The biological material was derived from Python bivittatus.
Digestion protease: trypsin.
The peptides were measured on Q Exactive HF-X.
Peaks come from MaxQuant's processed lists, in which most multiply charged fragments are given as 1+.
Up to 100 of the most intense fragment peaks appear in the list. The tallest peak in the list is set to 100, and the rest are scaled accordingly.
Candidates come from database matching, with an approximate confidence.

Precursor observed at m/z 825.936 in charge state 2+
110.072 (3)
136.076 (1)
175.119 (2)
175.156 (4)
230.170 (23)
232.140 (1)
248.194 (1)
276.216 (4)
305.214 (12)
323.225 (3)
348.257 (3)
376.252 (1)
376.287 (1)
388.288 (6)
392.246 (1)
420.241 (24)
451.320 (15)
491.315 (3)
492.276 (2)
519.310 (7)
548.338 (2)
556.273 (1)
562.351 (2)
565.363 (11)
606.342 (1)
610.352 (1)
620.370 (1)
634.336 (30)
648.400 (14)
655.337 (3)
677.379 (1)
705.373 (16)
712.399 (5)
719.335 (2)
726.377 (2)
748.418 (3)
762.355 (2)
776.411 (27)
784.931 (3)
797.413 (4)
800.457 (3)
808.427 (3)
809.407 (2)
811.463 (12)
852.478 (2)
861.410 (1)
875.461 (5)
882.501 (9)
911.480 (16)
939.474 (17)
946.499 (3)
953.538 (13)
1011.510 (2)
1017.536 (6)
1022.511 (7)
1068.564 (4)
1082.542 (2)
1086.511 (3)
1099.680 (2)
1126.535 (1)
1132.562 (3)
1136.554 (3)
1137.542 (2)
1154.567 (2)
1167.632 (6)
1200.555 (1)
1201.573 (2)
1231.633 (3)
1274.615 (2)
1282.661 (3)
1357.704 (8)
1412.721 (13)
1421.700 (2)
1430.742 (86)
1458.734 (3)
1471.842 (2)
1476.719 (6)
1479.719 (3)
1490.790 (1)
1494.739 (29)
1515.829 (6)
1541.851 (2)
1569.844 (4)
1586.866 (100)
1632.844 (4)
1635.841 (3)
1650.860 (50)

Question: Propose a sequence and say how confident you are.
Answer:
1. (tmtpro)-DVDAAYM(ox)NK(tmtpro), probability 99%

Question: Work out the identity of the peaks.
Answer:
y1 451.320
y2 565.363
y3 712.399
y4 875.461
y5 946.499
y6 1017.536
y7 1132.562
y8 1231.633
b1 420.241
b2 519.310
b3 634.336
b4 705.373
b5 776.411
b6 939.474
b7 1086.511
b8 1200.555
y2-NH3 548.338
y3-CH4SO 648.400
y4-CH4SO 811.463
y5-CH4SO 882.501
y6-CH4SO 953.538
y7-CH4SO 1068.564
y8-CH4SO 1167.632
b7-CH4SO 1022.511
b8-CH4SO 1136.554
a1 392.246
a2 491.315
a3 606.342
a4 677.379
a5 748.418
a6 911.480
precursor 1650.860
Imm-Y 136.076
cleaved tag 305.214